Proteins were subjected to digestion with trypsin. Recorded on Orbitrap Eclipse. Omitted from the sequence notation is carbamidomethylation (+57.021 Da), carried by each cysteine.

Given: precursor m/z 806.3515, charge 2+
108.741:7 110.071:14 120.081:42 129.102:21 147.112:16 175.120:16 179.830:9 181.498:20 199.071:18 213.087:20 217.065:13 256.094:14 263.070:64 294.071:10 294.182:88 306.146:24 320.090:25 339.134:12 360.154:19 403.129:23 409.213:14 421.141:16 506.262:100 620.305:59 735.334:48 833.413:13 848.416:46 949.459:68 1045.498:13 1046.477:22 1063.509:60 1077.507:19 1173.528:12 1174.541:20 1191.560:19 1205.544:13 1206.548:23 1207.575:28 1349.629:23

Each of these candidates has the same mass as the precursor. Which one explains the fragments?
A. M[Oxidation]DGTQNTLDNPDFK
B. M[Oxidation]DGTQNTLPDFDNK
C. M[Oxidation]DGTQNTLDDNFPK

It's A: M[Oxidation]DGTQNTLDNPDFK.

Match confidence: 99%
Ion assignments: y1+ (147.112) | y2+ (294.182) | y3+ (409.213) | y4+ (506.262) | y5+ (620.305) | y6+ (735.334) | y7+ (848.416) | y8+ (949.459) | y9+ (1063.509) | y10+ (1191.560) | y12+ (1349.629) | b2+ (263.070) | b3+ (320.090) | b4+ (421.141) | y1-H2O+ (129.102) | y9-H2O+ (1045.498) | y9-NH3+ (1046.477) | y10-NH3+ (1174.541) | b2-CH4SO+ (199.071) | b3-CH4SO+ (256.094) | b4-H2O+ (403.129) | internal-PD (213.087) | internal-PDF (360.154) | imm F (120.081)